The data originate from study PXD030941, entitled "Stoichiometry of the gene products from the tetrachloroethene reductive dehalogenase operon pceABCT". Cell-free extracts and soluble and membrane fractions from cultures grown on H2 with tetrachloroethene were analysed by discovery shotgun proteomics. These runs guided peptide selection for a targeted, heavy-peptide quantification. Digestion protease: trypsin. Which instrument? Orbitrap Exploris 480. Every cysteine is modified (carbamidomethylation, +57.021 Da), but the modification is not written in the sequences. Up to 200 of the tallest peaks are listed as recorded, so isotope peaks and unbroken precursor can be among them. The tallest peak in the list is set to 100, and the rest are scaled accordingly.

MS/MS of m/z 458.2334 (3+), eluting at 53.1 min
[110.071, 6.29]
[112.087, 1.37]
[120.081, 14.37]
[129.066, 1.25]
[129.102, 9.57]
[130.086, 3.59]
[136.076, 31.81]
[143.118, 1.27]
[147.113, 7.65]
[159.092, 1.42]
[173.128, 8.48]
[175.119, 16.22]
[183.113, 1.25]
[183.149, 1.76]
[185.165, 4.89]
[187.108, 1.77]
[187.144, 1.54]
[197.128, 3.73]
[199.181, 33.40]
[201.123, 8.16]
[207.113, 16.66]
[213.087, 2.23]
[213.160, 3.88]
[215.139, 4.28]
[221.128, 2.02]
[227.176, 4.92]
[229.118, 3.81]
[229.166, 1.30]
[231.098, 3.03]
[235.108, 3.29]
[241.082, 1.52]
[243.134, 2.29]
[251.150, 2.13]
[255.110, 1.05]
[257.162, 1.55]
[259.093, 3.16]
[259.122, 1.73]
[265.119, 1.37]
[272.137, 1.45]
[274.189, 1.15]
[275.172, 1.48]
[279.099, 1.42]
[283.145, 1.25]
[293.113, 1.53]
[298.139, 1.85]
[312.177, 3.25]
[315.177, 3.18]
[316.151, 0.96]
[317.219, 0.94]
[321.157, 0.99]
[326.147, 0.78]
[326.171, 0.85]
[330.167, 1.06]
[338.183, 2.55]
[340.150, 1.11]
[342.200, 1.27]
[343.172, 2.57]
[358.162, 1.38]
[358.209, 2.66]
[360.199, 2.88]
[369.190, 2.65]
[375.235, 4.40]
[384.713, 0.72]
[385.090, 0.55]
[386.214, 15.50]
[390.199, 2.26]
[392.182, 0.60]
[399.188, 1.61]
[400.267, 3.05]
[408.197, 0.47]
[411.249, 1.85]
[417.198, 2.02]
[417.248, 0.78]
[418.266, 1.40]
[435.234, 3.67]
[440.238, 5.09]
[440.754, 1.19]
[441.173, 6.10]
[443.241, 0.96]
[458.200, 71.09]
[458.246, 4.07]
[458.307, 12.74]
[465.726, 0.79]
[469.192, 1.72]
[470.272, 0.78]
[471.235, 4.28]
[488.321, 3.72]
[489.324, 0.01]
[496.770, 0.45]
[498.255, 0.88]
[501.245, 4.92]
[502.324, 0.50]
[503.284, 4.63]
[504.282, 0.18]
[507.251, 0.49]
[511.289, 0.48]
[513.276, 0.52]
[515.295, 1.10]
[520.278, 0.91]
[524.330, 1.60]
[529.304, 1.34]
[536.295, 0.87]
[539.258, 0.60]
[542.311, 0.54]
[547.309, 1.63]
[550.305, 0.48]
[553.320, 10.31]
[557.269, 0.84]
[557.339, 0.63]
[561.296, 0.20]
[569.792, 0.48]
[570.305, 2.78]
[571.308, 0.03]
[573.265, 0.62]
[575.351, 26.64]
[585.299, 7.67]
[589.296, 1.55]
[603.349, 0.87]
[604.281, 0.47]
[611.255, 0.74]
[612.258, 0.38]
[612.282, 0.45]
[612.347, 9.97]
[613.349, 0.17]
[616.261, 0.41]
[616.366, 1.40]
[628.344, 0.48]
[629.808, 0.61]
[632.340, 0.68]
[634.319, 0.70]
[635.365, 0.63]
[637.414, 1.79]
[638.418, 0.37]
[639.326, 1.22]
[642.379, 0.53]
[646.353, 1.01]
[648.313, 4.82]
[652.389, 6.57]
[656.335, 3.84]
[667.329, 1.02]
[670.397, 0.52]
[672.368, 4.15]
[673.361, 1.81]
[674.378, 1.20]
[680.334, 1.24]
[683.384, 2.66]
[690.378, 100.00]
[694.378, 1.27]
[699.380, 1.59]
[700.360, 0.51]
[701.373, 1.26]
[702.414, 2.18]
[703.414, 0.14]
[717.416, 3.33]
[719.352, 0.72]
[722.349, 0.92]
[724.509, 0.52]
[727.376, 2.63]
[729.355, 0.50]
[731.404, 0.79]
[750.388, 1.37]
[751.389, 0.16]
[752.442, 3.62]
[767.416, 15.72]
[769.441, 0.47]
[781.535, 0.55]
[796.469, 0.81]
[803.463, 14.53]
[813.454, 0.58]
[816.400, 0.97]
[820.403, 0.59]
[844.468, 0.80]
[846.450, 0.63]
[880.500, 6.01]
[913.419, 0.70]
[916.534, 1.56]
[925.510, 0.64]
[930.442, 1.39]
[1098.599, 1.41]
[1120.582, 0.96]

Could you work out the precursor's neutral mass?
A neutral mass of 1371.678 Da follows from (m/z − 1.00728) × 3.

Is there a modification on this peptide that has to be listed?
No, none to report.

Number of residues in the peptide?
Its length is 11 residues.

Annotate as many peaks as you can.
y1 at 175.119 | y2 at 312.177 | y3 at 440.238 | y4 at 553.320 | y5 at 652.389 | y6 at 767.416 | y7 at 880.500 | y7(2+) at 440.754 | y9(2+) at 569.792 | b2 at 235.108 | y4-17 at 536.295 | y5-17 at 635.365 | y6-17 at 750.388 | y9-18 at 1120.582 | a2 at 207.113 | EID-18 internal at 340.150 | EID internal at 358.162 | imm(H) at 110.071 | imm(R-17) at 112.087 | imm(Y) at 136.076 | y6-17 13C at 751.389

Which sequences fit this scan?
AYEEIDVLQHR
Chance of being right: 0.99
Likely interfering peptide: LIDSITVR/2 at m/z 458.78, with b2 at 227.176 | y2 at 274.189 | b3 at 342.200 | y3 at 375.235 | y4 at 488.321 | y5 at 575.351 | y6 at 690.378 | y7 at 803.463